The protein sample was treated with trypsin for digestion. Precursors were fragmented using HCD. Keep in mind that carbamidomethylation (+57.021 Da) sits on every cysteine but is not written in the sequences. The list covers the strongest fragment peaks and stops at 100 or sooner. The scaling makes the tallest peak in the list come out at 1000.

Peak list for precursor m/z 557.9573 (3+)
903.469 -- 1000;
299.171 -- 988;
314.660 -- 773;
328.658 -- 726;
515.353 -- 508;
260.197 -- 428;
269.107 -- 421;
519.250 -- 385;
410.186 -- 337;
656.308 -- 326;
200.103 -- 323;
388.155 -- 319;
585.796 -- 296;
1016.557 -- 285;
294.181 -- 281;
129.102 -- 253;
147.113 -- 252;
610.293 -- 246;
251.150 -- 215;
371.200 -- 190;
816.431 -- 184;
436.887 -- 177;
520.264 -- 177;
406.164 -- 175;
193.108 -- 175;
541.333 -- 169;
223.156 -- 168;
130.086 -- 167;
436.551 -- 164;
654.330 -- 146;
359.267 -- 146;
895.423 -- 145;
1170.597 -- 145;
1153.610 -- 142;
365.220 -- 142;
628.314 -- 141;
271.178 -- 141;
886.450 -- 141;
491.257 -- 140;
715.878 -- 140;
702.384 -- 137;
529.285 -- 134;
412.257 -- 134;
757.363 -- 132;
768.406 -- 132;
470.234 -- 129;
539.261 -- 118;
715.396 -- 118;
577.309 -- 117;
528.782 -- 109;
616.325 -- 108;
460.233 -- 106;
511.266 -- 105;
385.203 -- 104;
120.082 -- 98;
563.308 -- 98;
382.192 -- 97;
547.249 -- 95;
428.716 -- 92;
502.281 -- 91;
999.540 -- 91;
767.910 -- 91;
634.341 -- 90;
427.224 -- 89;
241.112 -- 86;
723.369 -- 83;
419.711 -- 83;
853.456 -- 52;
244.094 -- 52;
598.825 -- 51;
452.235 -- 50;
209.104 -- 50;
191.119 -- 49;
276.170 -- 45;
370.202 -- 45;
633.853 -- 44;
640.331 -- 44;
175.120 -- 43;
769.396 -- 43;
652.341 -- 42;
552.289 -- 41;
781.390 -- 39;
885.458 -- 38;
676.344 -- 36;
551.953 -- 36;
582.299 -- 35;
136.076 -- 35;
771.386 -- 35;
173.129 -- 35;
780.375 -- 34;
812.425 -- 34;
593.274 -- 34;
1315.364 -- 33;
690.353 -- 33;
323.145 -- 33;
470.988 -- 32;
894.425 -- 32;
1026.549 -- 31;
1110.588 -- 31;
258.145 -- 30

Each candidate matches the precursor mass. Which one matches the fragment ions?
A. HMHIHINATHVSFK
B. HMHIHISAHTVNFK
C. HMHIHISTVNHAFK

Result: C, HMHIHISTVNHAFK. The b and y ions that match come to 17 for A, 19 for B and 27 for C.

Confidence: 99%
Peak labels: 903.469: y8, 328.658: b5^2, 269.107: b2, 519.250: b4, 656.308: b5, 388.155: b3-18, 585.796: b10^2, 1016.557: y9, 294.181: y2, 129.102: y1-18, 147.113: y1, 251.150: internal-HI, 816.431: y7, 406.164: b3, 223.156: internal-HI-28, 130.086: y1-17, 654.330: b11^2, 1170.597: b10, 1153.610: y10, 365.220: y3, 628.314: a5, 886.450: y8-17, 491.257: a4, 702.384: y12^2, 529.285: b9^2 13C, 768.406: y13^2 13C, 470.234: b8-18^2, 715.396: y6, 577.309: y10^2, 528.782: b9^2, 616.325: y5, 385.203: b6^2, 120.082: Imm-F, 382.192: internal-MHI, 428.716: b7^2, 502.281: y4, 999.540: y9-17, 767.910: y13^2, 241.112: a2, 419.711: b7-18^2, 452.235: y8^2, 209.104: internal-HA, 276.170: y2-18, 633.853: y11^2, 769.396: b6, 552.289: precursor-17^3, 885.458: y8-18, 551.953: precursor-18^3, 323.145: internal-NHA